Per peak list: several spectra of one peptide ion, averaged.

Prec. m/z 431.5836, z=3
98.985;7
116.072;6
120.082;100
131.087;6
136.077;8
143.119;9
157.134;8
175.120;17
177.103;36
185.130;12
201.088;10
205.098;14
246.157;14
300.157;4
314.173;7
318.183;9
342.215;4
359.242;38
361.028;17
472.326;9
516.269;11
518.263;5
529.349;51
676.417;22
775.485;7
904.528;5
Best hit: GFLAEVFGILAR [99%]
Modifications: none
Backbone bonds with an ion: 10 of 11
Protein: Lysine-sensitive aspartokinase 3 (lysC, P08660)
Position in protein: 323-334
Species: Escherichia coli
Order not fixed by the main ion series: G1-F2
Fragment assignments:
98.985;7 "?"
116.072;6 "?"
120.082;100 "imm. F"
131.087;6 "?"
136.077;8 "?"
143.119;9 "?"
157.134;8 "LA-CO internal"
175.120;17 "y1"
177.103;36 "a2"
185.130;12 "LA internal"
201.088;10 "AE internal"
205.098;14 "b2"
246.157;14 "y2"
300.157;4 "AEV internal"
314.173;7 "LAE internal"
318.183;9 "b3"
342.215;4 "y3-NH3"
359.242;38 "y3"
361.028;17 "?"
472.326;9 "y4"
516.269;11 "?"
518.263;5 "b5"
529.349;51 "y5"
676.417;22 "y6"
775.485;7 "y7"
904.528;5 "y8"

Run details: Sample organism: Escherichia coli. The fragments were produced by HCD.